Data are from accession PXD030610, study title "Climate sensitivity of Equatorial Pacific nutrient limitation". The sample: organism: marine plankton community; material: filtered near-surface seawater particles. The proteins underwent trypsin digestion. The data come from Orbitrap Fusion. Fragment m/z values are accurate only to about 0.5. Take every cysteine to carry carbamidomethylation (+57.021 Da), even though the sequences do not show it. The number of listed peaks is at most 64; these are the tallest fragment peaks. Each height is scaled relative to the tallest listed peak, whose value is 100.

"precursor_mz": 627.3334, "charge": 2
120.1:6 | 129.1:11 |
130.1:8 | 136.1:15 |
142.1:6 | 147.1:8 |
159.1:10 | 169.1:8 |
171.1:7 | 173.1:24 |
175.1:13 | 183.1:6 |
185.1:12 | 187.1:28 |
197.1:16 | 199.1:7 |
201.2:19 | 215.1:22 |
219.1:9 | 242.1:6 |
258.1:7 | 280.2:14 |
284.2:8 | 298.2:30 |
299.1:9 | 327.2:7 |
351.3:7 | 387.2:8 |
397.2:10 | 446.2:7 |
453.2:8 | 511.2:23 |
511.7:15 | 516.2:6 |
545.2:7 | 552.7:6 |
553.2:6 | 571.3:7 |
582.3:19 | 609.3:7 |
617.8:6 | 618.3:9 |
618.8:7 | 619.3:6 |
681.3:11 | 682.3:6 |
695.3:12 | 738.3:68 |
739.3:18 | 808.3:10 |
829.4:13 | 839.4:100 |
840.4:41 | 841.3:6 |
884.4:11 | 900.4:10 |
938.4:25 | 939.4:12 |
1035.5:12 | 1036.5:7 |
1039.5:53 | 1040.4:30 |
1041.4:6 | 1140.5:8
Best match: LTTVTGVEMFR [almost certain, 99%]
Monoisotopic mass: 1252.6486 Da
Precursor error: +2.9 ppm
Explained intensity: 61%
Backbone bonds with an ion: 9 of 10
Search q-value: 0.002
Observed mass: 1252.652 Da
What each peak is: y7 (839.4), y6 (738.3), y9 (1039.5), y7 isotope (840.4), b3-H2O (298.2), y9 isotope (1040.4), a2 (187.1), y8 (938.4), y9-H2O++ (511.2), b2 (215.1), y4 (582.3), y6 isotope (739.3), b2-H2O (197.1), y1 (175.1), y8 isotope (939.4), y5 (681.3), b4-H2O (397.2), p-H2O++ (618.3), y10 (1140.5), y3 (453.2), a4 (387.2), imm. F (120.1), y5 isotope (682.3), b5 (516.2)